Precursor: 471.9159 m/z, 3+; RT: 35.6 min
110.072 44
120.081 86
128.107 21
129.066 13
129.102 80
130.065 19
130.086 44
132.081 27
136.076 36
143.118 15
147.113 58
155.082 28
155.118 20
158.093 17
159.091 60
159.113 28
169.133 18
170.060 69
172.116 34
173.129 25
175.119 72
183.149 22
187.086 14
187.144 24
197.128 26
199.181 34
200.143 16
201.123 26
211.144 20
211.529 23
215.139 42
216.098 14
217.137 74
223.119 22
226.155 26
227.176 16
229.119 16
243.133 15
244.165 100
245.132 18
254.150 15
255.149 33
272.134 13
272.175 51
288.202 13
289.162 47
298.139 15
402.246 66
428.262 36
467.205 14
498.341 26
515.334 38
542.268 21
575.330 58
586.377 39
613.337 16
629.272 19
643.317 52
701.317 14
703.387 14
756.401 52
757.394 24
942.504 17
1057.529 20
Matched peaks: 175.119 (y1) | 289.162 (y3) | 402.246 (y4) | 515.334 (y5) | 586.377 (y6) | 243.133 (b2) | 629.272 (b6) | 158.093 (y1-17) | 272.134 (y3-17) | 215.139 (a2)
Top candidate: LEDEAAAQALIGGR
Confidence: confident
Alternative assignments: none close
Mods: none | Formula: C59H100N18O22 | Calculated monoisotopic mass: 1412.7260 Da | Matched intensity: 18% | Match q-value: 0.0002 | Source protein: Protein disulfide-isomerase A2 (PDIA2, Q13087) | Observed mass: 1412.726 Da

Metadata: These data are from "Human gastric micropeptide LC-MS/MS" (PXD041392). Species of origin: Homo sapiens. Experimental condition: extract: 3-10 kDa ultrafiltration fraction. Proteins were cut into peptides with trypsin. Precursors were fragmented using HCD; instrument: Orbitrap Fusion Lumos.